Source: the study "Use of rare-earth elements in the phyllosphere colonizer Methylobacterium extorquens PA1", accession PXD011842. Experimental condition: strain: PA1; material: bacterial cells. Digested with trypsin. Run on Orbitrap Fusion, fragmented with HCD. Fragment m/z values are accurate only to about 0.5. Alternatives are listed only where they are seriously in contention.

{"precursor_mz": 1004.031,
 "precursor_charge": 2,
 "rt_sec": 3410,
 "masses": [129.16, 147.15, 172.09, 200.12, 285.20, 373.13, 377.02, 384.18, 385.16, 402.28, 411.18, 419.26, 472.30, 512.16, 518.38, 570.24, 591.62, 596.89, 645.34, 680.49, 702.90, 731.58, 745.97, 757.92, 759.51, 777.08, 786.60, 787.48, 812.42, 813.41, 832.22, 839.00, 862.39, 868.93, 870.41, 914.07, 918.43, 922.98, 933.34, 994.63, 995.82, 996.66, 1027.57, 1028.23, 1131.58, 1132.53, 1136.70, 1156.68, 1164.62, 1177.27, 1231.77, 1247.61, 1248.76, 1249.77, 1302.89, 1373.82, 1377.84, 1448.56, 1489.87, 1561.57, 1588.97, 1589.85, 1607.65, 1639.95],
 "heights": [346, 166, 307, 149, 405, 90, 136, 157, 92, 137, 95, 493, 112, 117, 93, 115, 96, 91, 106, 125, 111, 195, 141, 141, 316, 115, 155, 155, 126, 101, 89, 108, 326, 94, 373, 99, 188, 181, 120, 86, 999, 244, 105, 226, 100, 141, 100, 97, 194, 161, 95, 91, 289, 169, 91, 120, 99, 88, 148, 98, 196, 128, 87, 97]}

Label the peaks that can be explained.
y(1) = 147.15 | y(4) = 419.26 | y(5) = 518.38 | y(8) = 759.51 | y(11) = 1131.58 | y(15)^2 = 812.42 | y(16)^2 = 862.39 | b(2) = 172.09 | b(3) = 285.20 | b(4) = 384.18 | b(11) = 1248.76 | b(14) = 1489.87 | b(15) = 1588.97 | y(1)-18 = 129.16 | y(4)-17 = 402.28 | b(11) M+1 = 1249.77 | b(15) M+1 = 1589.85

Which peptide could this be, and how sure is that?
NGIVYTLDRTDGALVSANK
Confidence: secure, 99%

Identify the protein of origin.
Methanol dehydrogenase, alpha subunit (mxaF, A0A1P8QPB7), residues 359 to 377; it is shared, with other genes numbering 1.

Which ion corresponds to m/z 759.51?
m/z: 759.51 | Ion: y(8) | Description: the last 8 residues (GALVSANK), charge 1+

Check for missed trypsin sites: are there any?
Cleavage was missed after R9, for a total of 1.